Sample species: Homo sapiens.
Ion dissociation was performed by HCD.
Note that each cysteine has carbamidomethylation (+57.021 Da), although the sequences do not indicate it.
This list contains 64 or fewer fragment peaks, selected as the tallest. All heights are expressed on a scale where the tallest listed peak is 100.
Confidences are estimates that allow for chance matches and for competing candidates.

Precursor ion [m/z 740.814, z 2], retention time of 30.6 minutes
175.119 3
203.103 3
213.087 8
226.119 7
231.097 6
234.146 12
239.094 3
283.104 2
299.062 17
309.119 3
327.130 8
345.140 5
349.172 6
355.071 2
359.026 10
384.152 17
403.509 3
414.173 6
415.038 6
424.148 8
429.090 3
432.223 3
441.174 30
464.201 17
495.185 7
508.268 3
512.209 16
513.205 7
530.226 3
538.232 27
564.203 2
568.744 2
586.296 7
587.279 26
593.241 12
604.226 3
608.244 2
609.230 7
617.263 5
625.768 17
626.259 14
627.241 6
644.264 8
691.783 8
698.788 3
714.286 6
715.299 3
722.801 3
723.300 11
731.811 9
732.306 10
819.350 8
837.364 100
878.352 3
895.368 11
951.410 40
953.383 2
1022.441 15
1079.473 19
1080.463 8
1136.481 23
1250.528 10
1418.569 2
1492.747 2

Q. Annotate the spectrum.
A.
ion	m/z
y2 +SK	234.146
y3 +D	349.172
y4 +D	464.201
y5 +E	593.241
y7 +PF	837.364
y8 +N	951.410
y9 +A	1022.441
y10 +G	1079.473
y11 +G	1136.481
y11(2+)	568.744
y12 +N	1250.528
y12(2+)	625.768
b2 +ET	231.097
b3 +N	345.140
b6 +GGA	530.226
b7 +N	644.264
y7-18	819.350
y12-17(2+)	617.263
b2-18	213.087
b3-18	327.130
b4-18	384.152
b5-18	441.174
b6-18	512.209
b7-18	626.259
b7-17	627.241
b8-18	723.300
a2	203.103
precursor-18(2+)	731.811
precursor-17(2+)	732.306
int. PFEDD	604.226

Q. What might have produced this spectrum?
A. ETNGGANPFEDDSK
Certainty: near certain, 99%

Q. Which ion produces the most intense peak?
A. Peak at m/z 837.364, assigned y7: the last 7 residues (PFEDDSK), charge 1+.